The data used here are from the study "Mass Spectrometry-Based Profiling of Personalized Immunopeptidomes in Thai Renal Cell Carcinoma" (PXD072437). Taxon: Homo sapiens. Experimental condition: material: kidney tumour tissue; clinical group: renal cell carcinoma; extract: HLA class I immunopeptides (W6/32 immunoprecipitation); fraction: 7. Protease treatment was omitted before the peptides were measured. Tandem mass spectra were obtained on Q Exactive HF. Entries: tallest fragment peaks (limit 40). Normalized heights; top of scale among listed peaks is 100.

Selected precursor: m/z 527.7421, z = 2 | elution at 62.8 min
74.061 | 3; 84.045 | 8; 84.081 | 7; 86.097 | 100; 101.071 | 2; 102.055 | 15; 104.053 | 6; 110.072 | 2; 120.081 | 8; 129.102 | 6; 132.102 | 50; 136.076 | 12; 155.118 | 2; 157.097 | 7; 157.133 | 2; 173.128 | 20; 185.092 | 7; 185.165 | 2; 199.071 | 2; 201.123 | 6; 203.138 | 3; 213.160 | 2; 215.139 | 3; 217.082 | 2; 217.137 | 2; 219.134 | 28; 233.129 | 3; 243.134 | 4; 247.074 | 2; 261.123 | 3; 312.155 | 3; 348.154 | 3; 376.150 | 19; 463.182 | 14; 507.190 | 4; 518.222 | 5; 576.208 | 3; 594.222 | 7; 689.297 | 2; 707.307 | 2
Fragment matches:
132.10 y1
219.13 y2
185.09 b2
348.15 b3
463.18 b4
594.22 b5
707.31 b6
201.12 y2-H2O
576.21 b5-H2O
689.30 b6-H2O
157.10 a2
199.07 internal ES-H2O
215.14 internal LE-CO
217.08 internal ES
233.13 internal PY-CO
243.13 internal LE
247.07 internal DM
261.12 internal PY
376.15 internal PYD
507.19 internal PYDM
84.05 immonium E-H2O
86.10 immonium L/I
102.06 immonium E
104.05 immonium M
136.08 immonium Y
Leading candidate: SPYDMLESI
ID confidence: 99%
Calculated monoisotopic mass: 1053.4689 Da; Precursor error: +0.7 ppm; Matched intensity: 81%; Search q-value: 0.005; Stretches of unproven order: S1-P2